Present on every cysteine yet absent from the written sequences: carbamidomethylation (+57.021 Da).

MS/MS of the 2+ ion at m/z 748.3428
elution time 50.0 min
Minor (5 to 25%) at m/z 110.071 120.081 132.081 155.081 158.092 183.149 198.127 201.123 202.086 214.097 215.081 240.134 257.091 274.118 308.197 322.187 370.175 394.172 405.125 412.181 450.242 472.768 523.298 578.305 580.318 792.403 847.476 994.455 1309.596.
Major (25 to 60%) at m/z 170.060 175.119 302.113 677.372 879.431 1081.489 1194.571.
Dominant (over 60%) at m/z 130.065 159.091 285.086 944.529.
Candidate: WDISDSDVQQFR
Confidence in the match: confident
Close rivals: none
Calculated monoisotopic mass: 1494.6739 Da; Mass error: -1.9 ppm; Backbone bonds with an ion: 11 of 11; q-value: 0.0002; Protein: Collagen alpha-1(XIV) chain (COL14A1, Q05707); Location: 755-766; Taxon: Homo sapiens; Observed mass: 1494.671 Da; Order taken from the database: none
Identified fragments: 120.081 is immonium F, 158.092 is y1-NH3, 159.091 is immonium W, 175.119 is y1, 201.123 is internal IS, 274.118 is a2, 302.113 is b2, 322.187 is y2, 405.125 is internal SDSD, 450.242 is y3, 578.305 is y4, 677.372 is y5, 792.403 is y6, 879.431 is y7, 994.455 is y8, 1081.489 is y9, 1194.571 is y10, 1309.596 is y11

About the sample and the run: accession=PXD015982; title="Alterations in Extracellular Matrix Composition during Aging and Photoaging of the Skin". The sample originates from Homo sapiens. Sample details: material: skin, hip. The enzyme used for digestion was trypsin. Acquired on LTQ Orbitrap Velos.